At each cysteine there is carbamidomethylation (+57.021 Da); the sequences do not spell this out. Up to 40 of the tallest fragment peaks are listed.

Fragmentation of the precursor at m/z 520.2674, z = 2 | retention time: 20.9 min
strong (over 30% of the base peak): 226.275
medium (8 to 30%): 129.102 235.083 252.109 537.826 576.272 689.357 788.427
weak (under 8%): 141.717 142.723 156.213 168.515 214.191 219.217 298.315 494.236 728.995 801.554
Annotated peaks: 576.272 y_5, 689.357 y_6, 788.427 y_7, 252.109 b_2, 235.083 b_2-17
Candidate sequences:
#1 NHVLQSEGR 90%
PTMs: none; Chemical formula: C42H70N16O15; Precursor error: -0.4 ppm; Explained intensity: 30%; Bonds covered: 3 of 8; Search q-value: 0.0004; From protein: Uncharacterized protein (CHLRE_03g193050v5, A0A2K3DYG2); Location: 56-64; Observed mass: 1038.520 Da; Residues whose order the peaks leave open: N1-H2, Q5-R9

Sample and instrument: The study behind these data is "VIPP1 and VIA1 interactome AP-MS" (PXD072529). Species listed for the study: Synechocystis sp. PCC 6803 and Chlamydomonas reinhardtii. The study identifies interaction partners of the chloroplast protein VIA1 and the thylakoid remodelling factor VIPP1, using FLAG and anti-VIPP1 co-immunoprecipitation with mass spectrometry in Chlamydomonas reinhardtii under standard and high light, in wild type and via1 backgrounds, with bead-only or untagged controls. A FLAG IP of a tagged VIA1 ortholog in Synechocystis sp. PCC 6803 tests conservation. Conditions of this sample: extract: co-immunoprecipitation eluate, in-gel trypsin digest. Proteins were cut into peptides with trypsin. Fragmentation: HCD.